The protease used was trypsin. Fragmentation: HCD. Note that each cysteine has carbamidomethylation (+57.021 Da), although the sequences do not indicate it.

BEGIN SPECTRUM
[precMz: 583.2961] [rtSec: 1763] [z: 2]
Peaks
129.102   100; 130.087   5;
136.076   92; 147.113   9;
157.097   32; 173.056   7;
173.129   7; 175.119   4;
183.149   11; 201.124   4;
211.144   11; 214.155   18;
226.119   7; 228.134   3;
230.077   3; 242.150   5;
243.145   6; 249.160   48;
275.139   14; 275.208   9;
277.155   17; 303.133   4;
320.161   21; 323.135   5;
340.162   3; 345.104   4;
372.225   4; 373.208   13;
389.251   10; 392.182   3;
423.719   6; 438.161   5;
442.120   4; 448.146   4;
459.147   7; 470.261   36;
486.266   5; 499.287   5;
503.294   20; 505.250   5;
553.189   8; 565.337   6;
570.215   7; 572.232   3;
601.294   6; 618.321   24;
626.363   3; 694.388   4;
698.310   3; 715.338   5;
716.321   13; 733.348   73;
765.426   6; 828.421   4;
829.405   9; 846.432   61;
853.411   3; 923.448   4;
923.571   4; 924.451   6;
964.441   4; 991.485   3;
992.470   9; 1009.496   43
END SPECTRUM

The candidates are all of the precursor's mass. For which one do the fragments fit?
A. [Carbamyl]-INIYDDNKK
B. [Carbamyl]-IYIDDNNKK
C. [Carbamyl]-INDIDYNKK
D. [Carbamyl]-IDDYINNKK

B: [Carbamyl]-IYIDDNNKK.

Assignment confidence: almost certain
Explained peaks:
129.102,a1+
130.087,y1-NH3+
136.076,imm(Y)
147.113,y1+
157.097,b1+
230.077,int(DN)
243.145,int(NK)
249.160,int(YI-CO)
275.208,y2+
277.155,int(YI)
320.161,b2+
345.104,int(DDN)
372.225,y3-NH3+
389.251,y3+
392.182,int(YID)
423.719,y7++
459.147,int(DDNN)
486.266,y4-NH3+
503.294,y4+
505.250,y8++
601.294,y5-NH3+
618.321,y5+
715.338,y6-H2O+
716.321,y6-NH3+
733.348,y6+
828.421,y7-H2O+
829.405,y7-NH3+
846.432,y7+
991.485,y8-H2O+
992.470,y8-NH3+
1009.496,y8+